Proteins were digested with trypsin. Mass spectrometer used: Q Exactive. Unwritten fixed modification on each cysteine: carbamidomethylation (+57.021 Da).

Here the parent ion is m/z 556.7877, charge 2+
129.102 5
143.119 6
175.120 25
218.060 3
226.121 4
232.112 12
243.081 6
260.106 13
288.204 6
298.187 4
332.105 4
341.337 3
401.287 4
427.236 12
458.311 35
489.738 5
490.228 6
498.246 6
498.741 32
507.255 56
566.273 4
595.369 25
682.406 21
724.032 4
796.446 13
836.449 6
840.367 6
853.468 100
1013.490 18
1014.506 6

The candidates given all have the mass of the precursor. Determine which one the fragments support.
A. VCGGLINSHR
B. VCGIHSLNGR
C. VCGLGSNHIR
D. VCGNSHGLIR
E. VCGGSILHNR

The answer is VCGNSHGLIR, option D.

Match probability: 99%
Assigned peaks: y1+ = 175.120 | internal CG = 218.060 | a2+ = 232.112 | b2+ = 260.106 | y2+ = 288.204 | y5++ = 298.187 | internal CGN = 332.105 | y3+ = 401.287 | y8++ = 427.236 | y4+ = 458.311 | y9-H2O++ = 498.246 | y9-NH3++ = 498.741 | y9++ = 507.255 | y5+ = 595.369 | y6+ = 682.406 | y7+ = 796.446 | y8-NH3+ = 836.449 | y8+ = 853.468 | y9+ = 1013.490